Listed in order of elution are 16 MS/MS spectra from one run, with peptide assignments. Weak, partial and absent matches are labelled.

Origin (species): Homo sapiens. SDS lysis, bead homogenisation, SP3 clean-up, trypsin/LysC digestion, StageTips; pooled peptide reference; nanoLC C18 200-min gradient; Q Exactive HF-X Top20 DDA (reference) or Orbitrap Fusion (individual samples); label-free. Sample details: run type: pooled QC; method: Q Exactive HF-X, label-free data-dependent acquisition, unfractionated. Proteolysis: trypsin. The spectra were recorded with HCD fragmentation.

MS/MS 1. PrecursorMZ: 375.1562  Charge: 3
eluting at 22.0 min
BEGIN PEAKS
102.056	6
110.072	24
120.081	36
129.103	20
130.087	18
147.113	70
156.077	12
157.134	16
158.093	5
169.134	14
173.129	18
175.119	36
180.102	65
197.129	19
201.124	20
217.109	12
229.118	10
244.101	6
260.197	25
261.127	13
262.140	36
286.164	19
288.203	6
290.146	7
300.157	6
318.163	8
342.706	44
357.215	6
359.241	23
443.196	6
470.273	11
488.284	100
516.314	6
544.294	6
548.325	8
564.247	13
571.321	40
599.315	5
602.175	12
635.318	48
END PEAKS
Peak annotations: no assignments
Potential peptides: unknown

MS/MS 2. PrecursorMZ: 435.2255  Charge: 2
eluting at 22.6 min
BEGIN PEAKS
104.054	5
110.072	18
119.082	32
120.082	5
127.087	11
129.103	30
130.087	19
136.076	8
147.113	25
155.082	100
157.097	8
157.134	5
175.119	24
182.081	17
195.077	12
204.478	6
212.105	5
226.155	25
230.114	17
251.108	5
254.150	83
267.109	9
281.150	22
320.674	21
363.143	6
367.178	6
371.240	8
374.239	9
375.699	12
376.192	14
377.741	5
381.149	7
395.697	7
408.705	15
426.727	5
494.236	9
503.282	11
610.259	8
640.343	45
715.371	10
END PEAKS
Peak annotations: 110.072 Imm-H, 129.103 y1-18, 130.087 y1-17, 147.113 y1, 212.105 b2-18, 230.114 b2, 320.674 y5^2+, 363.143 internal-HEN-18, 374.239 y3, 375.699 y6-18^2+, 376.192 y6-17^2+, 381.149 internal-HEN, 494.236 internal-HENI, 503.282 y4, 610.259 b5, 640.343 y5
Potential peptides: {"TQHENIK": "highly likely, 90%"}

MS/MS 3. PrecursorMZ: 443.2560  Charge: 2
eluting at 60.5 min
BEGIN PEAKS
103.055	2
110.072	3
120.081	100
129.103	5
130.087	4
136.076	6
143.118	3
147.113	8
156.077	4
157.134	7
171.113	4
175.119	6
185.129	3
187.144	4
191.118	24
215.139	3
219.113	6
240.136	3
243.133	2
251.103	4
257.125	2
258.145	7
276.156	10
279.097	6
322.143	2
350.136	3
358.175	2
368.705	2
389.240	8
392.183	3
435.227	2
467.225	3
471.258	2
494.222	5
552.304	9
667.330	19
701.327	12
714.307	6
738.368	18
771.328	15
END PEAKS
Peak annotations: 110.072 Imm-H, 156.077 y1, 187.144 a2, 215.139 b2, 257.125 y2, 358.175 y3, 471.258 y4
Potential peptides: {"LTTVLTTH": "more likely than not, 75%"}

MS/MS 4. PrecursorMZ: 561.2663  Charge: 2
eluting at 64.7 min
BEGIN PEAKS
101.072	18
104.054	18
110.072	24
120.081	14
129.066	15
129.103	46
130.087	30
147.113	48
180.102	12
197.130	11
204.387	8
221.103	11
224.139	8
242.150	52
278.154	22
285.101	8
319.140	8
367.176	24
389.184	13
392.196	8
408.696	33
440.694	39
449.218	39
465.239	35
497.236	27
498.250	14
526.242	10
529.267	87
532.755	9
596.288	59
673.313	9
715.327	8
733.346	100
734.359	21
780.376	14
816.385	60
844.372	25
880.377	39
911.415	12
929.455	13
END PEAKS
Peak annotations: 101.072 a2, 104.054 Imm-M, 110.072 Imm-H, 120.081 Imm-F, 129.066 b2, 129.103 y1-18, 130.087 y1-17, 147.113 y1, 224.139 b3-18, 242.150 b3, 278.154 y2, 285.101 internal-M[Oxidation]H, 319.140 internal-FGN, 367.176 y6^2+, 389.184 b4, 392.196 y3, 408.696 y7-64^2+, 440.694 y7^2+, 449.218 y4, 465.239 y8-64^2+, 497.236 y8^2+, 498.250 a5, 526.242 b5, 529.267 p-64^2+, 532.755 y9^2+, 596.288 y5, 673.313 b6, 733.346 y6, 780.376 b8-64, 816.385 a8, 844.372 b8, 880.377 y7, 911.415 b9-64
Potential peptides: {"GAIM[Oxidation]HFGNMK": "almost certain, 99%"}

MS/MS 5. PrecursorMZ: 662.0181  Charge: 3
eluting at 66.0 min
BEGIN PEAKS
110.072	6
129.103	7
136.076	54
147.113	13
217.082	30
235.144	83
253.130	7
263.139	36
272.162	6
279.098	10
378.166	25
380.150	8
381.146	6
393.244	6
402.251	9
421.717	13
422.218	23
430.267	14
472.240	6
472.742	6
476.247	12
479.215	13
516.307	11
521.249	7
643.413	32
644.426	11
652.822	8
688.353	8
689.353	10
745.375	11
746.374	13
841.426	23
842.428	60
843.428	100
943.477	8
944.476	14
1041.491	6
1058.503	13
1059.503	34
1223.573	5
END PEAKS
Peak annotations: 110.072 Imm-H, 393.244 b7-18^2+, 402.251 b7^2+, 476.247 y4, 516.307 b9^2+
Potential peptides: {"LVRPLHSVEVM[Oxidation]ETETAR via the M+1 peak": "about even, 55%"}

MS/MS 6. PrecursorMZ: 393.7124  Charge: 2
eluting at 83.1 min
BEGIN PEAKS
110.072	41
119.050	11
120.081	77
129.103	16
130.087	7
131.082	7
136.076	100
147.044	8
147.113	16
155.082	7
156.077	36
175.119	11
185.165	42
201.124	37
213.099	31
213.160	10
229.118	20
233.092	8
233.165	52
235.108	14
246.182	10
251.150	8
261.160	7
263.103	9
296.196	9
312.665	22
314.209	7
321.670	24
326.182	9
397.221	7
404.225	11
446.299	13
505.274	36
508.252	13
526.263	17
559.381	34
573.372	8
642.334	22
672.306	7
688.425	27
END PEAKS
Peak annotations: 110.072 Imm-H, 120.081 Imm-F, 156.077 y1, 213.099 y2, 233.165 a2, 261.160 b2, 326.182 y3, 397.221 y4, 508.252 y5-18, 526.263 y5
Potential peptides: {"FIEALGH": "almost certain, 99%"}

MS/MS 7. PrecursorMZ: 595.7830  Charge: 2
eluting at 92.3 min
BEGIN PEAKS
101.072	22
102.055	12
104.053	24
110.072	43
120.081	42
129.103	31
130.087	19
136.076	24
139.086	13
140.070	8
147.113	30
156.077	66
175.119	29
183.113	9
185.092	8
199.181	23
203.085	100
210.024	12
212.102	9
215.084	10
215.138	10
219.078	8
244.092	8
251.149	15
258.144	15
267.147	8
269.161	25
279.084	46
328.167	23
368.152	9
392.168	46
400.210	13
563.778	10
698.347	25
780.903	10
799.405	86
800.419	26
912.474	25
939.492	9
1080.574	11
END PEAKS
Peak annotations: 101.072 Imm-Q, 104.053 Imm-M, 110.072 Imm-H, 156.077 y1, 215.084 b2-64, 215.138 internal-IT, 244.092 internal-QD, 251.149 y2-18, 269.161 y2, 279.084 b2, 328.167 b3-64, 392.168 b3, 563.778 p-64^2+, 698.347 y6, 912.474 y8
Potential peptides: {"M[Oxidation]MITSQDVLH": "more likely than not, 70%", "MM[Oxidation]ITSQDVLH": "less likely, 30%"}
The peaks do not settle the modification site.

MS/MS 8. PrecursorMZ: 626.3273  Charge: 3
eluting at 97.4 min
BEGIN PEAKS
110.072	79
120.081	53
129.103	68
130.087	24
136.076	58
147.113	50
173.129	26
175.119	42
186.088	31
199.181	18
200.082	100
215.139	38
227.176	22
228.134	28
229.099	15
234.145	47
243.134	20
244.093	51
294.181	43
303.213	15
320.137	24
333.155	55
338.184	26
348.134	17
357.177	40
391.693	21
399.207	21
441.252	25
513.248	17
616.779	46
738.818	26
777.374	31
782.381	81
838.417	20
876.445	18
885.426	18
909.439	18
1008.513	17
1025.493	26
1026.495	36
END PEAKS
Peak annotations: 110.072 Imm-H, 129.103 y1-18, 130.087 y1-17, 147.113 y1, 173.129 a2, 234.145 y2, 338.184 b3, 391.693 y7-17^2+, 399.207 internal-PMVA, 513.248 y9^2+, 1025.493 y9, 1026.495 y9 M+1
Potential peptides: {"LSHPMVAIPEHEALDSK via the M+3 peak": "more likely than not, 70%"}

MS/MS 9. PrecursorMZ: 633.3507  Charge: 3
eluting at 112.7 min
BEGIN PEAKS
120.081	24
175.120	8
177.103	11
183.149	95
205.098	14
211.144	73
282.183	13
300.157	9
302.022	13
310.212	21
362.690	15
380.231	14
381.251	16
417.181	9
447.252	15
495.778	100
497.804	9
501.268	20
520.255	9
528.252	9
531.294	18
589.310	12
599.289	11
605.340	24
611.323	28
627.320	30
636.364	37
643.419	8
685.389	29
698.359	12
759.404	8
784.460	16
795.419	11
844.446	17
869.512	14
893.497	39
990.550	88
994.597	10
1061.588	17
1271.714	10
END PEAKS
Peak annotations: 175.120 y1, 183.149 a2, 211.144 b2, 282.183 internal-PIA, 310.212 b3, 380.231 internal-PPGK, 381.251 b4, 417.181 internal-VAMD, 447.252 y8^2+, 495.778 y9^2+, 531.294 y10^2+, 605.340 internal-PPGKPQ, 611.323 y5, 627.320 b6, 636.364 y12^2+, 759.404 y14^2+, 844.446 y16^2+, 893.497 y8, 990.550 y9, 1061.588 y10, 1271.714 y12
Potential peptides: {"PIVAMDPIAPPGKPQNPR": "almost certain, 99%"}

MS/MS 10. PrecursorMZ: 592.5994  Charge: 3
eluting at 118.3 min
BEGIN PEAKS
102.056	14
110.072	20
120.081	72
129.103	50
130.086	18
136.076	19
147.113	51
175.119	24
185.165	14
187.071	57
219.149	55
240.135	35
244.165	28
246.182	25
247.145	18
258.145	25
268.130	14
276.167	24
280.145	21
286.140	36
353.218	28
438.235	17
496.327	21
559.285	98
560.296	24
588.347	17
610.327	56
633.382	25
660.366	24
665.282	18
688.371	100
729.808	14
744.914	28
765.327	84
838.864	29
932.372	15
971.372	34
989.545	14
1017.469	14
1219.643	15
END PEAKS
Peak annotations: 102.056 Imm-E, 120.081 Imm-F, 136.076 Imm-Y, 175.119 y1, 219.149 a2, 247.145 b2, 276.167 y2, 280.145 y5^2+, 286.140 internal-IGD, 559.285 y5, 665.282 y12^2+, 729.808 y13^2+, 765.327 y14^2+, 838.864 y15^2+, 932.372 b8
Potential peptides: {"VFAENEYGIGDPGETR with a sodium ion in place of a proton (+21.982 Da); the site is not settled": "highly likely, 90%"}

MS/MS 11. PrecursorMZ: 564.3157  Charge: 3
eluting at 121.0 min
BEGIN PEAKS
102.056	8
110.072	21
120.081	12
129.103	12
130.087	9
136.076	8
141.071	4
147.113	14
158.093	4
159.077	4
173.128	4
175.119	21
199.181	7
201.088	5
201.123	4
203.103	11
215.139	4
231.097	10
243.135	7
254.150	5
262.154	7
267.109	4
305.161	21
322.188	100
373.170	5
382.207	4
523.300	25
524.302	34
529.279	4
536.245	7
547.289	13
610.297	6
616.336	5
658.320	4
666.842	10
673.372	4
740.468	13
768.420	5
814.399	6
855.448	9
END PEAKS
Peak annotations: 102.056 Imm-E, 110.072 Imm-H, 120.081 Imm-F, 129.103 y1-18, 130.087 y1-17, 147.113 y1, 382.207 internal-PGNL, 610.297 b12^2+, 658.320 b6, 666.842 b13^2+, 740.468 y7
Potential peptides: {"QAEVT[Dehydrated]FVGHPGNLVIK": "less likely, 25%", "QAE[Dehydrated]VTFVGHPGNLVIK": "less likely, 10%"}
The peaks do not settle the modification site.

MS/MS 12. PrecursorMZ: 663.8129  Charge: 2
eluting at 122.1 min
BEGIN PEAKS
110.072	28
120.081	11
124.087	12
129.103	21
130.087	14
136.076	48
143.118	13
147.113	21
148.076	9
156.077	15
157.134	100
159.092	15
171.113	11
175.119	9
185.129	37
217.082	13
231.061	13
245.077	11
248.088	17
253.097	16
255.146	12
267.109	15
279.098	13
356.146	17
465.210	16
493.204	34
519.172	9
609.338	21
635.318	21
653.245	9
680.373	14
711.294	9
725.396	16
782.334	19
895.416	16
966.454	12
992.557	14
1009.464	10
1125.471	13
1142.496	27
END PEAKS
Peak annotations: 110.072 Imm-H, 157.134 a2, 185.129 b2, 231.061 y2-17, 248.088 y2, 895.416 b8, 966.454 b9, 1125.471 y10-17, 1142.496 y10
Potential peptides: {"AISEELDHALND": "more likely than not, 65%"}

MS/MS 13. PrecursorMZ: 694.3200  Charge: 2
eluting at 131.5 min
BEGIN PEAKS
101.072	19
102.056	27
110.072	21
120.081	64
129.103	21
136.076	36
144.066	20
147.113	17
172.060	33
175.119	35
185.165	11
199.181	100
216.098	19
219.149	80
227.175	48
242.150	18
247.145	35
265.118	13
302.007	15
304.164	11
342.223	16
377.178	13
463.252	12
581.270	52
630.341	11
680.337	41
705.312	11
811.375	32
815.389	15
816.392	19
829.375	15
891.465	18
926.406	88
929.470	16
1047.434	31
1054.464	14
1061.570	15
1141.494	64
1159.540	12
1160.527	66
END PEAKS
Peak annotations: 101.072 Imm-Q, 120.081 Imm-F, 175.119 y1, 216.098 internal-SQ, 219.149 a2, 247.145 b2, 304.164 internal-VGF, 377.178 y3, 581.270 y5, 680.337 y6, 811.375 y7, 926.406 y8, 1054.464 y9, 1141.494 y10
Potential peptides: {"VFSQN[Deamidated]MVGFSDR": "almost certain, 99%"}

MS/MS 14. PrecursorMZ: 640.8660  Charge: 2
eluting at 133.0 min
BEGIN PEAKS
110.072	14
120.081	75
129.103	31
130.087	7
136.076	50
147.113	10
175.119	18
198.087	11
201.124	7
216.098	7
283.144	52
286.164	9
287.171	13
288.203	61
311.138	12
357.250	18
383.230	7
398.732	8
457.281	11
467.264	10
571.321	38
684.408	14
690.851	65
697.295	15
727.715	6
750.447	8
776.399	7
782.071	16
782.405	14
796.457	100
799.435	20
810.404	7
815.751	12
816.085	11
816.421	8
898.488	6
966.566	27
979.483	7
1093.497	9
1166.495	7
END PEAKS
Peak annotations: 129.103 y1-18, 130.087 y1-17, 147.113 y1, 198.087 b3-18, 216.098 b3, 357.250 y3, 398.732 y8^2+, 467.264 b6-18, 796.457 y8, 966.566 y10
Potential peptides: {"ASGVGLPGGS[Formyl]LPIK": "less likely, 35%"}

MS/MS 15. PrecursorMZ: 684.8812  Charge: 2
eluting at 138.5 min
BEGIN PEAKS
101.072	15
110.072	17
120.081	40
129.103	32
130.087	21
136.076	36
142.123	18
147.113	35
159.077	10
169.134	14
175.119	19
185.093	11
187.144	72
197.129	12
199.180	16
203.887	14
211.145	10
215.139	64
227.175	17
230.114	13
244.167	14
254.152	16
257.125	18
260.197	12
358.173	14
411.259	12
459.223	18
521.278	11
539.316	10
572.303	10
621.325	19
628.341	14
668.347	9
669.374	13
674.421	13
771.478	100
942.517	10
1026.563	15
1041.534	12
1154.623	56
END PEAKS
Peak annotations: 120.081 Imm-F, 129.103 y1-18, 130.087 y1-17, 147.113 y1, 159.077 internal-TG, 187.144 a2, 197.129 b2-18, 199.180 internal-LL-28, 215.139 b2, 227.175 internal-LL, 230.114 internal-TGA, 244.167 a3, 254.152 b3-18, 260.197 y2, 628.341 y13^2+, 674.421 y6, 771.478 y7, 1026.563 y10, 1154.623 y12
Potential peptides: {"LTGAD[Dehydrated]GTPPGFLLK": "about even, 45%", "LTGADGT[Dehydrated]PPGFLLK": "about even, 45%"}
The peaks do not settle the modification site.

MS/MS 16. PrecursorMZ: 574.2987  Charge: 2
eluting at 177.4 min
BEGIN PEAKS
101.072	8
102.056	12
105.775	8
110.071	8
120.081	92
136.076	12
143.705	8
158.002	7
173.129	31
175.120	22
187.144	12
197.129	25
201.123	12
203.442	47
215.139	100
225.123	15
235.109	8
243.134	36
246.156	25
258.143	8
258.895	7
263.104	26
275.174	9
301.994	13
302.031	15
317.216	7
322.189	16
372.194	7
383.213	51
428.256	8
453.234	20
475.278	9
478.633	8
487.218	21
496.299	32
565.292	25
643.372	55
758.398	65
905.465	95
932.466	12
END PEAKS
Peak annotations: 102.056 a1, 110.071 Imm-H, 120.081 Imm-F, 175.120 y1, 215.139 a2, 225.123 b2-18, 235.109 internal-FD-28, 243.134 b2, 246.156 y2, 263.104 internal-FD, 322.189 y5^2+, 372.194 b3-18, 383.213 y3, 453.234 y7^2+, 487.218 b4-18, 496.299 y4, 565.292 p-18^2+, 643.372 y5, 758.398 y6, 905.465 y7
Potential peptides: {"ELFDFLHAR": "almost certain, 99%"}